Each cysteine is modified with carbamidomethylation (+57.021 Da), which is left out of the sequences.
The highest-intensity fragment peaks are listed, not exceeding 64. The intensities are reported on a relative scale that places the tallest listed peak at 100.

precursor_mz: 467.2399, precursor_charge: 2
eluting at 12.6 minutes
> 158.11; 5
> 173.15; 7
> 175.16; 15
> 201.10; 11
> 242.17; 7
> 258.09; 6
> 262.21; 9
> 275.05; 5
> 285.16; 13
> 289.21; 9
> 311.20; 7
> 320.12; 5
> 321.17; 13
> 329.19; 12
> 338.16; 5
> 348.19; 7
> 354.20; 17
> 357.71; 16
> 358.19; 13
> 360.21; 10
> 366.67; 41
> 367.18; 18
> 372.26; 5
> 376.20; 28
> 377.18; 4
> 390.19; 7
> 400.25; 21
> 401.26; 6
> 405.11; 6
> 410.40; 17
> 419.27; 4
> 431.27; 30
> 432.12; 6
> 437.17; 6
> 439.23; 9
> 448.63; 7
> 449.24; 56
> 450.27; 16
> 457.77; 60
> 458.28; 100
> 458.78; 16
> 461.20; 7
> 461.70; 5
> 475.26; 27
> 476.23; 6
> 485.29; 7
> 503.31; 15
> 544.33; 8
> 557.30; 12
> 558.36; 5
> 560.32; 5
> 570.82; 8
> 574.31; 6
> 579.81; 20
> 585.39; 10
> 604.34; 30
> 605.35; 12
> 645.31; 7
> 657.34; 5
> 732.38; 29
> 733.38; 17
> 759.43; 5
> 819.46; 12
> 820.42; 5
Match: SSNTLAAGGR
Estimated probability: 99%
Molecular formula: C36H64N14O15 | Monoisotopic mass: 932.4676 Da | Mass error: -2.5 ppm | Backbone bonds with an ion: 3 of 9 | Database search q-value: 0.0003 | From protein: Uncharacterized protein (AB1Y20_005176, A0AB34J3J8) | Taxon: Prymnesium parvum
Marked peaks:
* 360.21 = y4+
* 431.27 = y5+ +A
* 544.33 = y6+ +L
* 390.19 = b4+
* 503.31 = b5+ +L
* 574.31 = b6+ +A
* 372.26 = b4-H2O+
* 485.29 = b5-H2O+
* 557.30 = b6-NH3+
* 175.16 = b2+ or y1+
* 289.21 = y3+ or b3+
* 458.28 = p-H2O++
* 432.12 = y5+ iso1
* 558.36 = b6-NH3+ iso1

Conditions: The sample was taken from Prymnesium parvum. Experimental condition: strain: 12B1; material: lyophilized cell pellet; extract: tryptic peptides (urea/SDS lysate). Proteins were cut into peptides with trypsin. For these measurements the instrument was Orbitrap Fusion and fragmentation was done by CID. Fragment tolerance: 0.5 m/z.